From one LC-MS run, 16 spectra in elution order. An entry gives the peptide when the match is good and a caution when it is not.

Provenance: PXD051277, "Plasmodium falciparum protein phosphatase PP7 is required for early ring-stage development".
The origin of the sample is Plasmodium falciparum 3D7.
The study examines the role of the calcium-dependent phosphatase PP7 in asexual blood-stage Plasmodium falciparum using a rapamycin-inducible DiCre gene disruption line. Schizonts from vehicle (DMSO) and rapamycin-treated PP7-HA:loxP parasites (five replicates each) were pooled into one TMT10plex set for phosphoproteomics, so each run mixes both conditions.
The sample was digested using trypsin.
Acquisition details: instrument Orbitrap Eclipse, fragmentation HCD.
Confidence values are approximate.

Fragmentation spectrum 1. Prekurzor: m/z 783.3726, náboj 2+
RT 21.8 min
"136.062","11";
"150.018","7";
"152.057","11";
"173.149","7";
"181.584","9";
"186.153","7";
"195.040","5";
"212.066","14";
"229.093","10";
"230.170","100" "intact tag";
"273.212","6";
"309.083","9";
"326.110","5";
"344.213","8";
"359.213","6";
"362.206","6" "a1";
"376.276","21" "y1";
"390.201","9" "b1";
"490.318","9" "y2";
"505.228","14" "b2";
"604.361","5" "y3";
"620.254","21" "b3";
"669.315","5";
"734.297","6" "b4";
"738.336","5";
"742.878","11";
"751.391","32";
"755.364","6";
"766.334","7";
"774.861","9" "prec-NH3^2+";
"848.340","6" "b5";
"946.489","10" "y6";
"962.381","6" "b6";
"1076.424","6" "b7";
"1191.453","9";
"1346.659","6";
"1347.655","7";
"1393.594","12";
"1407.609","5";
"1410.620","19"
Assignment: [TMT6plex]-C[Carbamidomethyl]DDNNNNNK[TMT6plex] (confident)
Neutral mass: 1564.731 Da

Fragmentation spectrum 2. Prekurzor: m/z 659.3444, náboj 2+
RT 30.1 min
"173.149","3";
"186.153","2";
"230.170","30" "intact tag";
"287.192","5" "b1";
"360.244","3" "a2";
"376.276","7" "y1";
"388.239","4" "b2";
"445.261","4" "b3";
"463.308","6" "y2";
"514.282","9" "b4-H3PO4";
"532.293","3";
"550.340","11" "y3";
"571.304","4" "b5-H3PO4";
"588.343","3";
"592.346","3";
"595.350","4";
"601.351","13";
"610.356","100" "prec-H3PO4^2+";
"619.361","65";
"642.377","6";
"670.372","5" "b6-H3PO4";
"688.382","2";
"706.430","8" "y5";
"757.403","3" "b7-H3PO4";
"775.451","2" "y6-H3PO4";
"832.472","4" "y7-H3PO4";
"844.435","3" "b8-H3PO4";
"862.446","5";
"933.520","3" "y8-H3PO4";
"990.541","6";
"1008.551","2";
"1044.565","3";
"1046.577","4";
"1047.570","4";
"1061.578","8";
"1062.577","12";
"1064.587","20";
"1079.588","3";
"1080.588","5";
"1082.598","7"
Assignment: [TMT6plex]-GTGS[Phospho]GVSSK[TMT6plex] (confident)
Neutral mass: 1316.674 Da

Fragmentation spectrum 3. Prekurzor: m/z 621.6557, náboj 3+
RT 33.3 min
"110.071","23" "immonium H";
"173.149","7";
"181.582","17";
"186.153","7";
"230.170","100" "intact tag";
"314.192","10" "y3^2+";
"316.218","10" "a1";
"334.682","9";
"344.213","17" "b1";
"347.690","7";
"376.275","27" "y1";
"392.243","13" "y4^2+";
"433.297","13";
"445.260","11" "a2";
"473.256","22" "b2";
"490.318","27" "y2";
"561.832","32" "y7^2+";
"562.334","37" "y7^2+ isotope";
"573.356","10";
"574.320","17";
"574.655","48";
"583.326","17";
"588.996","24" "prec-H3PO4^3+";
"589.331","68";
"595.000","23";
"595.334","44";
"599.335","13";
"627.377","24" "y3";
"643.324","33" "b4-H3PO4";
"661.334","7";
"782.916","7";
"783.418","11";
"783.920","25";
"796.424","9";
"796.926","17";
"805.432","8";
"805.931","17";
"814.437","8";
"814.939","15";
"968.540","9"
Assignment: [TMT6plex]-NETS[Phospho]PLERHNK[TMT6plex] (fairly confident) or [TMT6plex]-NET[Phospho]SPLERHNK[TMT6plex] (doubtful)
Positional isomers that this scan does not fully resolve.
Neutral mass: 1861.945 Da

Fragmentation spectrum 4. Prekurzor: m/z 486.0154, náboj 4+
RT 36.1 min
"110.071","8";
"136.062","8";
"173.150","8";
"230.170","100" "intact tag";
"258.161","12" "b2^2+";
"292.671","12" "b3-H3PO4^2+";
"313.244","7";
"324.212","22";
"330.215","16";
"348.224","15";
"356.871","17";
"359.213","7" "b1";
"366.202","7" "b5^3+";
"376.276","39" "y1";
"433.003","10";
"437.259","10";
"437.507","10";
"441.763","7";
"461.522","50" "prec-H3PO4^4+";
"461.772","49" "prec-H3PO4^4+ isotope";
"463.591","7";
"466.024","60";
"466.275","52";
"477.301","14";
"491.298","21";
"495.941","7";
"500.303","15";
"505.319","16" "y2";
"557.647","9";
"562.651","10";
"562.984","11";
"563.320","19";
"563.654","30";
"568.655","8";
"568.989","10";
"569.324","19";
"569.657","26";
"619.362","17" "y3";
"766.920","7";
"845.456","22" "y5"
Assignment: [TMT6plex]-ERS[Phospho]GK[TMT6plex]PENEK[TMT6plex] (confident)
Neutral mass: 1940.032 Da

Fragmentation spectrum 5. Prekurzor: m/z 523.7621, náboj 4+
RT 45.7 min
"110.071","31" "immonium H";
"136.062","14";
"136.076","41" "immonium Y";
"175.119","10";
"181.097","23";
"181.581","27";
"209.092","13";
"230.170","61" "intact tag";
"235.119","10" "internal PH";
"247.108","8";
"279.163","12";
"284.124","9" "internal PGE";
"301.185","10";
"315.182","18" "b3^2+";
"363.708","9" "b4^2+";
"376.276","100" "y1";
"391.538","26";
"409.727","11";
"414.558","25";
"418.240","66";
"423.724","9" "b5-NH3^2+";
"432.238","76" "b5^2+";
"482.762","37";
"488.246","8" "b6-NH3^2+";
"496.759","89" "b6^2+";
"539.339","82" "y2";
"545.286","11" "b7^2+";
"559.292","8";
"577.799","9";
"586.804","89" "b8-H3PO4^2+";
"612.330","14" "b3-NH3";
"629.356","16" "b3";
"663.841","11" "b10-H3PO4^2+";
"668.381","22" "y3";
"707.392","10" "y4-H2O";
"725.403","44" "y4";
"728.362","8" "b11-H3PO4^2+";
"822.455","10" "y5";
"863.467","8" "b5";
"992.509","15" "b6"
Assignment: [TMT6plex]-RNEPHEPT[Phospho]PGEYK[TMT6plex] (confident)
Neutral mass: 2091.019 Da

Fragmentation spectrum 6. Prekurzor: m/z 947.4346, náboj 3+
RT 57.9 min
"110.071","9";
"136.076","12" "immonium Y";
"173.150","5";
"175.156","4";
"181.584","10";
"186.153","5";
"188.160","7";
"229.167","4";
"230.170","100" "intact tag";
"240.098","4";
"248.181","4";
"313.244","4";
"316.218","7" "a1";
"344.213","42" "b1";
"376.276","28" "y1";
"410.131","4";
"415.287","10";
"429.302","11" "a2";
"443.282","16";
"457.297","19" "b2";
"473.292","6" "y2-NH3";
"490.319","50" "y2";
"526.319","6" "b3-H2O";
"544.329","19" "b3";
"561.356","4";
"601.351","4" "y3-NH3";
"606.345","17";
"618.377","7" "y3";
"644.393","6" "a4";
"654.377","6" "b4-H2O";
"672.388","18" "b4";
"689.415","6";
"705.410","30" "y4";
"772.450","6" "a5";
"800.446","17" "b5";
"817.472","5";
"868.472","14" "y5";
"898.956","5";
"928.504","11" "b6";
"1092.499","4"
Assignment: [TMT6plex]-NLSQQQQS[Phospho]NDENNYYSQNK[TMT6plex] (leaning) or [TMT6plex]-NLSQQQQSNDENNY[Phospho]YSQNK[TMT6plex] (doubtful)
Positional isomers that this scan does not fully resolve.
Neutral mass: 2839.282 Da

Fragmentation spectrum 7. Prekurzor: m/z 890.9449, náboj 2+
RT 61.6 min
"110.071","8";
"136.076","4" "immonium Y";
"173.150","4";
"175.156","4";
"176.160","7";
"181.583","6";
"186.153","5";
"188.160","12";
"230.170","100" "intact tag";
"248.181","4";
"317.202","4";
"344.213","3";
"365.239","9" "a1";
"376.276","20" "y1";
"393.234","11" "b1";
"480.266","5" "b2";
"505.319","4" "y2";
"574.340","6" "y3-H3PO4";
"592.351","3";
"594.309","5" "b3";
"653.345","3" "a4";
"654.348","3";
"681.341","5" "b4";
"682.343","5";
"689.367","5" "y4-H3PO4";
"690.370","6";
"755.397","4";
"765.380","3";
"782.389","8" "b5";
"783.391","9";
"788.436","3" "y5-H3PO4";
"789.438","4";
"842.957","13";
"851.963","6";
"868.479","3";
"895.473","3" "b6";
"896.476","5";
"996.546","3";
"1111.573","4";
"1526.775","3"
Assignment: [TMT6plex]-YSNSTIVDS[Phospho]EK[TMT6plex] (confident)
Neutral mass: 1779.875 Da

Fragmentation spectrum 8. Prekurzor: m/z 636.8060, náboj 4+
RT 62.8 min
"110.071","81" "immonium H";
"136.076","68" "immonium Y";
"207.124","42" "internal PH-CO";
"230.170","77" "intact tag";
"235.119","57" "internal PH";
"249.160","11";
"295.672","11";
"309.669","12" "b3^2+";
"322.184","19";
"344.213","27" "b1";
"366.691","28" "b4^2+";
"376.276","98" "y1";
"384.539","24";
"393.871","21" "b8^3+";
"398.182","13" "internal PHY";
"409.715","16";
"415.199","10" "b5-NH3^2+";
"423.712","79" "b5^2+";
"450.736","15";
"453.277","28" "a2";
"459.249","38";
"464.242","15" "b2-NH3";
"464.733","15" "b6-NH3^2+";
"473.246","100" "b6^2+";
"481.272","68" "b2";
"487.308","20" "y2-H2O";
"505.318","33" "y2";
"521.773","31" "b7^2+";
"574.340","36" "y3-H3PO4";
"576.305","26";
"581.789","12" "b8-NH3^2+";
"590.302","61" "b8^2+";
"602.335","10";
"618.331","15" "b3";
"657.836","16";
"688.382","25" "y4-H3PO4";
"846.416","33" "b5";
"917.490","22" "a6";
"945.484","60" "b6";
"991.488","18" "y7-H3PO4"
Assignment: [TMT6plex]-NHHNNVPHYISDTNS[Phospho]EK[TMT6plex] (confident)
Neutral mass: 2543.195 Da

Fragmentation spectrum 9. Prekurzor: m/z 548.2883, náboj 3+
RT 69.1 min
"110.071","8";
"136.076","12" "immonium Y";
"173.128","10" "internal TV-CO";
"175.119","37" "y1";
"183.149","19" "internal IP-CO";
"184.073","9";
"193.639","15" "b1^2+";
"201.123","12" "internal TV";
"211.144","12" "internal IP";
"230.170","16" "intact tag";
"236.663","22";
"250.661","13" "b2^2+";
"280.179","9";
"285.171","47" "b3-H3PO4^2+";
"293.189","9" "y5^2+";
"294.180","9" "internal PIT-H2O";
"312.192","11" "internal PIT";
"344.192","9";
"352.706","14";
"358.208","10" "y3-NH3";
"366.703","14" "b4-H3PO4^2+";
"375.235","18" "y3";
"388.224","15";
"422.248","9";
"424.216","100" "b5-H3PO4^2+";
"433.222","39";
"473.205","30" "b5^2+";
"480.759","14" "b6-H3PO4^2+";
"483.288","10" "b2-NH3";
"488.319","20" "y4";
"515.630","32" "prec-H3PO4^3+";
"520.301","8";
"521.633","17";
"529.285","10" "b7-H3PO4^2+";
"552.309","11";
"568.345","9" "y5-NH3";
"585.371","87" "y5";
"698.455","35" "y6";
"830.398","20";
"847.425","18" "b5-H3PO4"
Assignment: [TMT6plex]-RNS[Phospho]YDIPITVR (confident)
Neutral mass: 1641.843 Da

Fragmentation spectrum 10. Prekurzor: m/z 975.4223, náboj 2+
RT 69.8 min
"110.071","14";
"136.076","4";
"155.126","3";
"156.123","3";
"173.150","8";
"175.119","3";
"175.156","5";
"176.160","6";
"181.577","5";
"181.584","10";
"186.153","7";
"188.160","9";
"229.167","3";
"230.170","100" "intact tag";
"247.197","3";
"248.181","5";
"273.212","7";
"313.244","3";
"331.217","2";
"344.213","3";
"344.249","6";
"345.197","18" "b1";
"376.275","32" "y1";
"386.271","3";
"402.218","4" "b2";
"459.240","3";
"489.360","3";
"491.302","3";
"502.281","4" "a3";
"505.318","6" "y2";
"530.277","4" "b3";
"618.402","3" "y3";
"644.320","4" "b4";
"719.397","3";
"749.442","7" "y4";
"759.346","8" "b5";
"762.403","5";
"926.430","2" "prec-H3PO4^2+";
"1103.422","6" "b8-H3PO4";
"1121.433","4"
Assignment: [TMT6plex]-DGQNDS[Phospho]C[Carbamidomethyl]DMLEK[TMT6plex] (confident)
Neutral mass: 1948.830 Da

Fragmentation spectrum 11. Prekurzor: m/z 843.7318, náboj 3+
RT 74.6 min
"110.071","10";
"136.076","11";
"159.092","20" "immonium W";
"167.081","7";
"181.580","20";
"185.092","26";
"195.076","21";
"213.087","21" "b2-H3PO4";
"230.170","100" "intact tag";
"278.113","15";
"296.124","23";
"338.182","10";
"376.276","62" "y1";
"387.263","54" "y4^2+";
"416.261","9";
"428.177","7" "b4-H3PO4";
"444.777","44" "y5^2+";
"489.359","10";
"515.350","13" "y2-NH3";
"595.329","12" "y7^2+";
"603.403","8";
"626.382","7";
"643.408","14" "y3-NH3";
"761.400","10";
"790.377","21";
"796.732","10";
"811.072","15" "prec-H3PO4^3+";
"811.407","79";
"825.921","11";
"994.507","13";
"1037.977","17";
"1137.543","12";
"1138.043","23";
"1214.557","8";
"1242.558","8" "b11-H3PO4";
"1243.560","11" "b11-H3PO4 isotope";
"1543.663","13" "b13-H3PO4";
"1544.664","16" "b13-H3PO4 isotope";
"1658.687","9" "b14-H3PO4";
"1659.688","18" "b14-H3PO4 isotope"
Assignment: [Acetyl]-S[Phospho]TTNPTRETTEWDDLQRK[TMT6plex] (doubtful) or [Acetyl]-ST[Phospho]TNPTRETTEWDDLQRK[TMT6plex] (doubtful) or [Acetyl]-STT[Phospho]NPTRETTEWDDLQRK[TMT6plex] (doubtful) or [Acetyl]-STTNPTRET[Phospho]TEWDDLQRK[TMT6plex] (doubtful)
Positional isomers that this scan does not fully resolve.
Neutral mass: 2528.174 Da

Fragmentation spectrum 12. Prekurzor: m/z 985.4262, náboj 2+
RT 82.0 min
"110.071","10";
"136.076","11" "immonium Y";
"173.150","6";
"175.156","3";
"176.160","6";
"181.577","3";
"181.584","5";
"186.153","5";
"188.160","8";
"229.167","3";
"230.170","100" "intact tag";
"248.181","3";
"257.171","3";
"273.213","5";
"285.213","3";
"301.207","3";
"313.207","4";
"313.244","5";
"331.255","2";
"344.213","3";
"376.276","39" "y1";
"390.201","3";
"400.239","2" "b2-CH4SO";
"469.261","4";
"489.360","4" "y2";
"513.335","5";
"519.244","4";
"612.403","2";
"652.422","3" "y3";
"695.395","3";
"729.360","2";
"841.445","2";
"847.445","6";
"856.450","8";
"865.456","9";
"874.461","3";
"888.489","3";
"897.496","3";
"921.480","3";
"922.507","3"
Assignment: [TMT6plex]-M[Oxidation]SSY[Phospho]NS[Phospho]ENYIK[TMT6plex] (doubtful) or [TMT6plex]-M[Oxidation]SS[Phospho]YNS[Phospho]ENYIK[TMT6plex] (doubtful) or [TMT6plex]-M[Oxidation]S[Phospho]SYNS[Phospho]ENYIK[TMT6plex] (doubtful) or [TMT6plex]-M[Oxidation]SS[Phospho]Y[Phospho]NSENYIK[TMT6plex] (doubtful)
Positional isomers that this scan does not fully resolve.
Neutral mass: 1968.838 Da

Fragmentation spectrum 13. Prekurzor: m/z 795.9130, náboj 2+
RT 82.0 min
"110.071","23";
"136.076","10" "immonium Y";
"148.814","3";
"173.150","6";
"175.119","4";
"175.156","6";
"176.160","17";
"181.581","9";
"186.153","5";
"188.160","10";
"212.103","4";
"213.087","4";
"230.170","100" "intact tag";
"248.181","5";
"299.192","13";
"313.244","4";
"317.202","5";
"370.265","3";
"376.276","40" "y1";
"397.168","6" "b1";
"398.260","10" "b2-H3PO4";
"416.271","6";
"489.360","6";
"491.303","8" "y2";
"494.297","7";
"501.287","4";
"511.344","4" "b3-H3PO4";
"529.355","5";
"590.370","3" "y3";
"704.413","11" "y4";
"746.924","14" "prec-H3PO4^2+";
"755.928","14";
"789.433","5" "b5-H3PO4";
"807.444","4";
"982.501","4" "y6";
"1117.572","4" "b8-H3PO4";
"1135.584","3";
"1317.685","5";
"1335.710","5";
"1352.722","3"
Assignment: [TMT6plex]-S[Phospho]VLYDNVDK[TMT6plex] (confident)
Neutral mass: 1589.811 Da

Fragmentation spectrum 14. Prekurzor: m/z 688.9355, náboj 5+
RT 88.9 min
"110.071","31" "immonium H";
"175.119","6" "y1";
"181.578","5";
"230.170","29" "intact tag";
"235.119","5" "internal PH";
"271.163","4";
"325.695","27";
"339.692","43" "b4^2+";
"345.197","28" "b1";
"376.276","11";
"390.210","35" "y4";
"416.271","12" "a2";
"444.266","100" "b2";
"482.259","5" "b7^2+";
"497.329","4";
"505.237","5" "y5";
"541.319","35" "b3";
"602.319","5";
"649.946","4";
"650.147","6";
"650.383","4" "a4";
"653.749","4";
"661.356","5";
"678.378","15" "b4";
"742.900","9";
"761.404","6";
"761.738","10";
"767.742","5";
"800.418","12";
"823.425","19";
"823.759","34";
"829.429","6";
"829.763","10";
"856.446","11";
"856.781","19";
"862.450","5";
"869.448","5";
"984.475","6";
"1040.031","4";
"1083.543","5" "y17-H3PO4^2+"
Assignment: [TMT6plex]-DVPHVADVDRVNVDEK[TMT6plex]ES[Phospho]IS[Phospho]LDGTGR (fairly confident)
Neutral mass: 3439.641 Da

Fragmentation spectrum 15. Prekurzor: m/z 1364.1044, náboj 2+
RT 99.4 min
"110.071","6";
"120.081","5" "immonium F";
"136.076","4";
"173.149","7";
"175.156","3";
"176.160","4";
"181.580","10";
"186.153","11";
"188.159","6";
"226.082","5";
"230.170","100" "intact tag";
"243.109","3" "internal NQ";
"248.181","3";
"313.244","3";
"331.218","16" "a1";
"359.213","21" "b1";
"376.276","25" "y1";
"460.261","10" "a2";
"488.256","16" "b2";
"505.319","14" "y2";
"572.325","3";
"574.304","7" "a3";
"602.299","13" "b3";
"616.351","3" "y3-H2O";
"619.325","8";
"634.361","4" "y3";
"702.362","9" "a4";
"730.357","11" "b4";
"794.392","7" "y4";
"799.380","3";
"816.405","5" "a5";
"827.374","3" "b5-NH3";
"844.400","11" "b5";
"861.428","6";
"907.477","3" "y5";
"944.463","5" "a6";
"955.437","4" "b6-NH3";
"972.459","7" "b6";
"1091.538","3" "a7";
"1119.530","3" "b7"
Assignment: [TMT6plex]-EENQNQFT[Phospho]GDFSNLC[Carbamidomethyl]EEK[TMT6plex] (tentative) or [TMT6plex]-EENQNQFTGDFS[Phospho]NLC[Carbamidomethyl]EEK[TMT6plex] (tentative)
Positional isomers that this scan does not fully resolve.
Neutral mass: 2726.194 Da

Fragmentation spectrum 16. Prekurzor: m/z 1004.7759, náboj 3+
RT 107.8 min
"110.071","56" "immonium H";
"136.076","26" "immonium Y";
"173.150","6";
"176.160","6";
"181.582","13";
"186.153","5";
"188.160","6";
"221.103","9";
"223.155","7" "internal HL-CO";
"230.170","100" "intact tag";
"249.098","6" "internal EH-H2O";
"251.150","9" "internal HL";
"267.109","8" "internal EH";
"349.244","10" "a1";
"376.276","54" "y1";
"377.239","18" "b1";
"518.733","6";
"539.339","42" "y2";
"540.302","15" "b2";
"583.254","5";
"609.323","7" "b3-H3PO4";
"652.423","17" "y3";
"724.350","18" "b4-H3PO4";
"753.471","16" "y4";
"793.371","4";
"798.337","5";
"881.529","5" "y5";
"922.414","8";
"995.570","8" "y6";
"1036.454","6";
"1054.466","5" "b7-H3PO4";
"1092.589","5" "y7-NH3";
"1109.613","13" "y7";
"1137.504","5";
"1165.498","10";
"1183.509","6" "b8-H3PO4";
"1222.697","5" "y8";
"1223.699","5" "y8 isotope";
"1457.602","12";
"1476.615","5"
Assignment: [TMT6plex]-FYS[Phospho]DSENEY[Phospho]EHLNNQTIYK[TMT6plex] (fairly confident) or [TMT6plex]-FYSDS[Phospho]ENEY[Phospho]EHLNNQTIYK[TMT6plex] (doubtful)
Positional isomers that this scan does not fully resolve.
Neutral mass: 3011.306 Da